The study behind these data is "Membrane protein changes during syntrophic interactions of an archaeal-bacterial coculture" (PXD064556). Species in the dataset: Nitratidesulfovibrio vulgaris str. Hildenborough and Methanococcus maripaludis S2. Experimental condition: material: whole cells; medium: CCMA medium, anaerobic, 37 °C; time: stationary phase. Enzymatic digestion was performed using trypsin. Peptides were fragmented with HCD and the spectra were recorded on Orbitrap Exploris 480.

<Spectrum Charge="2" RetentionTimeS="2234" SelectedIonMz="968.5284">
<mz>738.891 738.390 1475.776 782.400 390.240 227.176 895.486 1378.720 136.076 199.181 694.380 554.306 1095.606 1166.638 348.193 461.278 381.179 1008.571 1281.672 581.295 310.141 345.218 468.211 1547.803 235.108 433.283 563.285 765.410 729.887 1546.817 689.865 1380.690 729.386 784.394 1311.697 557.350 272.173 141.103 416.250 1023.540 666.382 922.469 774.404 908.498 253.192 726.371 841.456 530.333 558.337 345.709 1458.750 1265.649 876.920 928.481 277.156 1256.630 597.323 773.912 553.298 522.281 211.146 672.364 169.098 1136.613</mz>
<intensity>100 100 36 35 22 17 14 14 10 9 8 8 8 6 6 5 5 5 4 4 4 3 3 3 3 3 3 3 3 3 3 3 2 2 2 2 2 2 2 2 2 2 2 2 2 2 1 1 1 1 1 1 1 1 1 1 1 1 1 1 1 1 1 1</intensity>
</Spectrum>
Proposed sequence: LLYAPPDASILPMPNAPR 99%
Modified residues: none | Chemical formula: C89H142N22O24S | Monoisotopic mass: 1935.0288 Da | Cleavages seen: 12 of 17 | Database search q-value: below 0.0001 | Measured neutral mass: 1935.042 Da
Annotation:
m/z 272.173: y2
m/z 554.306: y5
m/z 782.400: y7
m/z 895.486: y8
m/z 1008.571: y9
m/z 1095.606: y10
m/z 1166.638: y11
m/z 1281.672: y12
m/z 1378.720: y13
m/z 689.865: y13^2
m/z 1475.776: y14
m/z 738.390: y14^2
m/z 1546.817: y15
m/z 773.912: y15^2
m/z 227.176: b2
m/z 390.240: b3
m/z 461.278: b4
m/z 558.337: b5
m/z 841.456: b8
m/z 928.481: b9
m/z 1458.750: y14-17
m/z 729.386: y14-18^2
m/z 199.181: a2
m/z 433.283: a4
m/z 530.333: a5
m/z 141.103: AP-28 internal
m/z 169.098: AP internal
m/z 211.146: LP internal
m/z 235.108: YA internal
m/z 277.156: LY internal
m/z 310.141: PPD internal
m/z 348.193: LYA internal
m/z 381.179: APPD internal
m/z 468.211: PPDAS internal
m/z 581.295: PPDASI internal
m/z 597.323: PDASIL internal
m/z 136.076: immonium Y
m/z 729.887: y14-18^2+i
m/z 738.891: y14^2+i